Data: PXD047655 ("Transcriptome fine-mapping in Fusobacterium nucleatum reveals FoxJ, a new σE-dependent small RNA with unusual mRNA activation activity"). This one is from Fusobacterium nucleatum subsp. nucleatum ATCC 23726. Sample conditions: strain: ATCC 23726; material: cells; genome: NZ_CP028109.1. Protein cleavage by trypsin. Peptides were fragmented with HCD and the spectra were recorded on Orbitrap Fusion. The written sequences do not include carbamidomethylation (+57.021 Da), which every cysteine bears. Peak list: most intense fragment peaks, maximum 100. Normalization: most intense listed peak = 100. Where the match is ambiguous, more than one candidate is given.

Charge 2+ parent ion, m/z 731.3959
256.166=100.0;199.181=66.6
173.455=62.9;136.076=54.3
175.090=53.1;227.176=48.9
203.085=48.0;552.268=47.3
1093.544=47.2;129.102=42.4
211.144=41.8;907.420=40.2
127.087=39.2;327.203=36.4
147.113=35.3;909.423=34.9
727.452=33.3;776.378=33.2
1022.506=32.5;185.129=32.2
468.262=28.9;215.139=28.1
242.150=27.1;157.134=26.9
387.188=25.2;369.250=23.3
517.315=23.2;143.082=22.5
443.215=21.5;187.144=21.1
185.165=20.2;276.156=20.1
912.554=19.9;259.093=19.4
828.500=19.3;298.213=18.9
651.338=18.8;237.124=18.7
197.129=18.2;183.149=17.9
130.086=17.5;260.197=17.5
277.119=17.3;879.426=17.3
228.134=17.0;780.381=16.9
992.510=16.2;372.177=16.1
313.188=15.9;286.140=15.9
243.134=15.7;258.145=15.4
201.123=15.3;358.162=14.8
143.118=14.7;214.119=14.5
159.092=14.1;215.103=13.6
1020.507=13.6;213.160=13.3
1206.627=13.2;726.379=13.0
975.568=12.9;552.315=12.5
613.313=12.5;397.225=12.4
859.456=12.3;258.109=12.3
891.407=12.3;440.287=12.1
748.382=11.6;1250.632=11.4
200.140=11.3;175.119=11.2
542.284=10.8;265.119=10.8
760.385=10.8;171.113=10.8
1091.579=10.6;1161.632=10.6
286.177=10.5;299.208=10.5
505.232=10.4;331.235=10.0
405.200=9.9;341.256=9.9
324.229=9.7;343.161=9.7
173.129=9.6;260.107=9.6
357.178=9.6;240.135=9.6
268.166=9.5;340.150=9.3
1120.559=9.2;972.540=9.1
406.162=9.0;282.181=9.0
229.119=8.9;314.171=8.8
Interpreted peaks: 147.113 is y1; 276.156 is y2; 405.200 is y3; 552.268 is y4; 651.338 is y5; 780.381 is y6; 909.423 is y7; 1022.506 is y8; 1093.544 is y9; 1206.627 is y10; 143.082 is b2; 256.166 is b3; 369.250 is b4; 440.287 is b5; 129.102 is y1-H2O; 130.086 is y1-NH3; 258.145 is y2-H2O; 387.188 is y3-H2O; 891.407 is y7-H2O; 341.256 is a4; 298.213 is internal-ALL; 314.171 is internal-AIE; 340.150 is internal-EEV-H2O; 358.162 is internal-EEV; 372.177 is internal-IEE; 406.162 is internal-FEE; 443.215 is internal-AIEE; 505.232 is internal-EEVF
Top hit: AALLAIEEVFEEK (0.99)
PTMs: none | Theoretical neutral mass: 1460.7763 Da | Intensity explained: 32% | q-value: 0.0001 | Residues whose order the peaks leave open: none
Probable second peptide in the scan: RDIPMYMIVYPLQNVITK (3+), giving 613.313 is b5; 776.378 is b6; 907.420 is b7; 912.554 is y8; 1020.507 is b8